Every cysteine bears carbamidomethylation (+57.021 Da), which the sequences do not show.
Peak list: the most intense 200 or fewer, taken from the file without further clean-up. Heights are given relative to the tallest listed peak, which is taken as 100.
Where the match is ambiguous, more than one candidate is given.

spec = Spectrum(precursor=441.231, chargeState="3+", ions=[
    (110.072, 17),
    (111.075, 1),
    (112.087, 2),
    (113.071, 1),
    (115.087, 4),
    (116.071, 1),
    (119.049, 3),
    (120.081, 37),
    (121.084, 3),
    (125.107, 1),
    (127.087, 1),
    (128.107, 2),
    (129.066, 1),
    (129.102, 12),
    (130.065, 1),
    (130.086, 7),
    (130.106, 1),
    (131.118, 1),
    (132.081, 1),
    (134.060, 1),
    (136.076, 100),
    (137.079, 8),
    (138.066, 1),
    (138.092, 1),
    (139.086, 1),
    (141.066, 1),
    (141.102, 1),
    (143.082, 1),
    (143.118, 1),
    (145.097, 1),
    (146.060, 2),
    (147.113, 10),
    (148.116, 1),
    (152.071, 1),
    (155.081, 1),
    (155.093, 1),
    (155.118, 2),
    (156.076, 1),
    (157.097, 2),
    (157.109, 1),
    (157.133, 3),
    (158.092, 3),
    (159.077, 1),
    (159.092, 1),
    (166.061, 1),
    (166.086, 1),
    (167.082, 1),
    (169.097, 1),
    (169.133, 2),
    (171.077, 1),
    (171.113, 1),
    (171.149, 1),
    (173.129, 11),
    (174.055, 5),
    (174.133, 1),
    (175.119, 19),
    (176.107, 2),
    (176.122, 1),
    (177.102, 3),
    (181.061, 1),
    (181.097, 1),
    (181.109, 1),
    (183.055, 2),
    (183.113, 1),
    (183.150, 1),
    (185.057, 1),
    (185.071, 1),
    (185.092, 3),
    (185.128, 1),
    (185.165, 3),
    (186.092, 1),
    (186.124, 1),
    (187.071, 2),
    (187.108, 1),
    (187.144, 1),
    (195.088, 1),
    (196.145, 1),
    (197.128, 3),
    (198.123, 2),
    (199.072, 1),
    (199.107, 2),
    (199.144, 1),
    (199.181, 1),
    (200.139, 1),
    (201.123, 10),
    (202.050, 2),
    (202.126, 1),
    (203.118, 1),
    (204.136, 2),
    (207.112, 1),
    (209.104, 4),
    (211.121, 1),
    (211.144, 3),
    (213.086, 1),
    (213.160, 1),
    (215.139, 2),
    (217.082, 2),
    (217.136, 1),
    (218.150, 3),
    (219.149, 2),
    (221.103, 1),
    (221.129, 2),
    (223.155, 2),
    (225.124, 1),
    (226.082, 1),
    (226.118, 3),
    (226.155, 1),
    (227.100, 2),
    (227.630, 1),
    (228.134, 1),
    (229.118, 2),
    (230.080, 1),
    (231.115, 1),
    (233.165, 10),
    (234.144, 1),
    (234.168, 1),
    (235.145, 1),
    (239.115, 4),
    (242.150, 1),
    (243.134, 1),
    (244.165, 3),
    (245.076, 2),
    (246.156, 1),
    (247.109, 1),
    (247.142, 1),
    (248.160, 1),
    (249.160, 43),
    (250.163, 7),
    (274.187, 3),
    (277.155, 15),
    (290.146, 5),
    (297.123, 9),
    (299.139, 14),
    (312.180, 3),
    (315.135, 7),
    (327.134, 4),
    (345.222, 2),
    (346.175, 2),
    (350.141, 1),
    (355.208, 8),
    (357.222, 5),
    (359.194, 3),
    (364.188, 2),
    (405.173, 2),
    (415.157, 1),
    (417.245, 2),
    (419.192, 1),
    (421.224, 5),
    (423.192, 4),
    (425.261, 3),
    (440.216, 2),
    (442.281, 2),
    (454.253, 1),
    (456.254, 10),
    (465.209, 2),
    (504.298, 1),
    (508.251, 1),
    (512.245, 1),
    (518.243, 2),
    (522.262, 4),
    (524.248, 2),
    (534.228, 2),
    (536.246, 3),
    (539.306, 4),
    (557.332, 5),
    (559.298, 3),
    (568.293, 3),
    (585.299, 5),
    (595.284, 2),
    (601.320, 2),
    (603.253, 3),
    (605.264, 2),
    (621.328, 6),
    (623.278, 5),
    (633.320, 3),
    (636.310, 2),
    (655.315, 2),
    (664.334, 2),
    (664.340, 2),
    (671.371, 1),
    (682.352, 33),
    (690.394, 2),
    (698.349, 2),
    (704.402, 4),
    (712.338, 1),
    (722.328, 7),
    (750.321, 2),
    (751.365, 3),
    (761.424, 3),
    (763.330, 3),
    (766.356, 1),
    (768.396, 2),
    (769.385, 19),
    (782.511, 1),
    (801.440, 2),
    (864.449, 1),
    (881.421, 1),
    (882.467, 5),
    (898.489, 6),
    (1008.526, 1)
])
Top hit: LYYLSPETHAK (99%)
Modifications: none
Chemical formula: C62H92N14O18
Monoisotopic mass: 1320.6714 Da
Explained intensity: 50%
Protein's organism: Spodoptera frugiperda
What each peak is: 136.076 immonium Y, 249.160 a2, 682.352 y6, 769.385 y7, 110.072 immonium H, 277.155 b2, 299.139 internal YY-28, 129.102 y1-18, 201.123 y2-17, 456.254 y4, 147.113 y1, 137.079 immonium Y 13C, 355.208 y3, 250.163 a2 13C, 130.086 y1-17, 882.467 y8, 585.299 y5, 327.134 internal YY, 209.104 internal HA, 239.115 internal TH, 536.246 internal PETHA, 218.150 y2, 185.092 internal SP, 346.175 internal YLS-18, 157.097 internal SP-28, 364.188 internal YLS, 465.209 internal PETH, 664.340 y6-18, 440.216 internal YYL, 167.082 internal SP-18, 200.139 y2-18, 111.075 immonium H 13C, 221.103 internal TH-18, 864.449 y8-18, 202.126 y2-17 13C, 130.106 y1-18 13C, 181.109 internal HA-28, 148.116 y1 13C

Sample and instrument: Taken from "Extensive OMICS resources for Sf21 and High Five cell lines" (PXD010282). Organisms in this study: Spodoptera frugiperda and Trichoplusia ni. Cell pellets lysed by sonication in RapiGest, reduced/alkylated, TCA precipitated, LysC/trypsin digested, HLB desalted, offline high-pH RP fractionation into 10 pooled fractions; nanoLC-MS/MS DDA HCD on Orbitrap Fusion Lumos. Protease used: trypsin. The peak lists were processed by MaxQuant, which moves fragments of known charge to their 1+ m/z.